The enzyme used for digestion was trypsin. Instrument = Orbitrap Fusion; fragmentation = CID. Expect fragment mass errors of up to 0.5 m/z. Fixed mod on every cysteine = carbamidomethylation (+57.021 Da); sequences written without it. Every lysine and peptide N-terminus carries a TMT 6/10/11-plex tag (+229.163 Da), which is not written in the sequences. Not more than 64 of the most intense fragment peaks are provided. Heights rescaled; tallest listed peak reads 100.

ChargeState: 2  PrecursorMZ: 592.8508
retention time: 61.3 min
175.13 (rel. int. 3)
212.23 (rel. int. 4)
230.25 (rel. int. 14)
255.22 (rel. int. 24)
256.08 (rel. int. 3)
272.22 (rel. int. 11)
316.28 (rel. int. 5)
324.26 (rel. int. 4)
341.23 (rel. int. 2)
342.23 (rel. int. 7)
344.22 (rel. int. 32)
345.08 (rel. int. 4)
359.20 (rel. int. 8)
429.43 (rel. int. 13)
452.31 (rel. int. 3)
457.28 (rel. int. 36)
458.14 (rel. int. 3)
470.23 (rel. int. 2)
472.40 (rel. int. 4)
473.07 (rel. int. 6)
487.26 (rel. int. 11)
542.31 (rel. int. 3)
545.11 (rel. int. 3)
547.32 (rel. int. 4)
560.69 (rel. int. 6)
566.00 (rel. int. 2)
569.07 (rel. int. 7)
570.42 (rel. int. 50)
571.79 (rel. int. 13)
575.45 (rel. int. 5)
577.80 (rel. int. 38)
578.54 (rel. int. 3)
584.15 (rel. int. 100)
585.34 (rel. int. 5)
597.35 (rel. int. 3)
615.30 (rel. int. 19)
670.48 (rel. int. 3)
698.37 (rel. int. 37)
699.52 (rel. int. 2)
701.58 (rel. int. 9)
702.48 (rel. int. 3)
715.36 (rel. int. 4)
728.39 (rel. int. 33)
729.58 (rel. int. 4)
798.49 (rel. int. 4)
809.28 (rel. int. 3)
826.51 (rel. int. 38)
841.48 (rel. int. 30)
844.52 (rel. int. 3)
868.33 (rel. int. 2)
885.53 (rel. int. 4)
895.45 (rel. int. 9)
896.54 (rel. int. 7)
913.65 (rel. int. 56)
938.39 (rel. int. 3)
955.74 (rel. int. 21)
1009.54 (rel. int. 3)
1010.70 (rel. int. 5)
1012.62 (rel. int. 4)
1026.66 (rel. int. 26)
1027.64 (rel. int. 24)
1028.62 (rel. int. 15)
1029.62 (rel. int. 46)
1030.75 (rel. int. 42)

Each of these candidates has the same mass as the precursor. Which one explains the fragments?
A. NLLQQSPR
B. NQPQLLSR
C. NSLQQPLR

NLLQQSPR, choice A. b and y ions matched to peaks: 14 for A, 6 for B and 4 for C.

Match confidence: 0.99
Peak identities: y1 at 175.13, y2 at 272.22, y3 at 359.20, y4 at 487.26, y5 at 615.30, y6 at 728.39, y7 at 841.48, b1 at 344.22, b2 at 457.28, b3 at 570.42, b4 at 698.37, b5 at 826.51, b6 at 913.65, b7 at 1010.70, y2-NH3 at 255.22, y3-H2O at 341.23, y3-NH3 at 342.23, y4-NH3 at 470.23, y5-H2O at 597.35, b6-H2O at 895.45, a1 at 316.28, a2 at 429.43, a3 at 542.31, a4 at 670.48, a5 at 798.49, a6 at 885.53, parent-H2O^2+ at 584.15, b2 isotope at 458.14, b4 isotope at 699.52, y6 isotope at 729.58